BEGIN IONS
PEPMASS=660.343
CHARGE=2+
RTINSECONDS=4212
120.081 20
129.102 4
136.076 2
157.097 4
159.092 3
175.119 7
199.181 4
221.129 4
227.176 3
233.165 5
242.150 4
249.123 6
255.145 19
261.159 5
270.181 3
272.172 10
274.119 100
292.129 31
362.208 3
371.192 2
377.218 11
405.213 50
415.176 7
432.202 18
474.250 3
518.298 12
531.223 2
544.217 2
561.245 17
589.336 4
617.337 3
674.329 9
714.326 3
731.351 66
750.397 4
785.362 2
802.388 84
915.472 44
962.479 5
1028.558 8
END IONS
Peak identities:
y1 +R 175.119
y2 +P 272.172
y3 +C(cam) 432.202
y4 +E 561.245
y5 +I 674.329
y6 +G 731.351
y7 +A 802.388
y8 +L 915.472
y9 +L 1028.558
b2 +(carb)-TF 292.129
b3 +L 405.213
b4 +L 518.298
b5 +A 589.336
y2-NH3 255.145
y3-NH3 415.176
y4-NH3 544.217
y6-NH3 714.326
y7-NH3 785.362
b2-H2O 274.119
a3 377.218
LL-CO internal 199.181
LL internal 227.176
FL-CO internal 233.165
LAG internal 242.150
FL internal 261.159
AGIE internal 371.192
imm F 120.081
Peptide call: (carb)-TFLLAGIEC(cam)PR
Estimated probability: 99%
Formula: C58H94N16O17S
Calculated monoisotopic mass: 1318.6704 Da
Protein match: Staphylococcal nuclease domain-containing protein 1 (SND1, Q7KZF4)
Location: 552-562

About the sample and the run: In terms of species, the sample is from Homo sapiens. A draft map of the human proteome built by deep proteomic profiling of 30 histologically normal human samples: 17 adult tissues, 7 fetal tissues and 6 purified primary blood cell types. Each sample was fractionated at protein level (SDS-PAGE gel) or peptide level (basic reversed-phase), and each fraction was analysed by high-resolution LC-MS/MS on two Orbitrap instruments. Sample details: clinical group: histologically normal; time: adult; material: monocytes; extract: basic reversed-phase peptide fractionation; method: basic reversed-phase fractionation, LTQ Orbitrap Elite; fraction: 03. Tandem mass spectra were obtained by HCD.